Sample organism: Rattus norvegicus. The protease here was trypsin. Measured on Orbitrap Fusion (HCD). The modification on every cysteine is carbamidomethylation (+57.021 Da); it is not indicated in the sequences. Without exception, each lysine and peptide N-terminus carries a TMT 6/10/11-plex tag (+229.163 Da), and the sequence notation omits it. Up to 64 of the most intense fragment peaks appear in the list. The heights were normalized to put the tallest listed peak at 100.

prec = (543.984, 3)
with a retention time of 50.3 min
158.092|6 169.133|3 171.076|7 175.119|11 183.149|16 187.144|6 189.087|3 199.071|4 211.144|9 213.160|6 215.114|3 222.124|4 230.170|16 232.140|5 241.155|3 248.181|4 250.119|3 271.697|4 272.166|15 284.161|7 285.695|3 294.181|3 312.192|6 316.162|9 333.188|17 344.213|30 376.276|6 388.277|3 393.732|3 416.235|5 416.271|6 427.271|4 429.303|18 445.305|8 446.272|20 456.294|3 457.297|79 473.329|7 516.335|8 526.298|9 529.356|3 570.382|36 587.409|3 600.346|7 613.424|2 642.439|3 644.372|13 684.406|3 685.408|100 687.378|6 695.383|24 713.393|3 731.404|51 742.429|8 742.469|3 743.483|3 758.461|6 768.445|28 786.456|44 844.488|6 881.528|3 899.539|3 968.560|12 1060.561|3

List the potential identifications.
NLIDTLSTPLTGR
Reliability: confident

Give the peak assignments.
158.092 = y1-NH3+, 171.076 = int. ST-H2O, 175.119 = y1+, 183.149 = int. PL-CO, 189.087 = int. ST, 211.144 = int. PL, 215.114 = y2-NH3+, 230.170 = tag ion, 232.140 = y2+, 272.166 = y5++, 294.181 = int. TPL-H2O, 312.192 = int. TPL, 316.162 = y3-NH3+, 333.188 = y3+, 344.213 = b1+, 429.303 = a2+, 446.272 = y4+, 457.297 = b2+, 526.298 = y5-NH3+, 570.382 = b3+, 644.372 = y6+, 685.408 = b4+, 713.393 = y7-H2O+, 731.404 = y7+, 758.461 = a5+, 768.445 = b5-H2O+, 786.456 = b5+, 844.488 = y8+, 881.528 = b6-H2O+, 899.539 = b6+, 968.560 = b7-H2O+, 1060.561 = y10+

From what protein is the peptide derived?
ARFGEF family member 3 (Arfgef3, A0A8I5ZMK5), residues 867 to 879 (shared; other genes: 1).

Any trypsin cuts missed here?
Zero.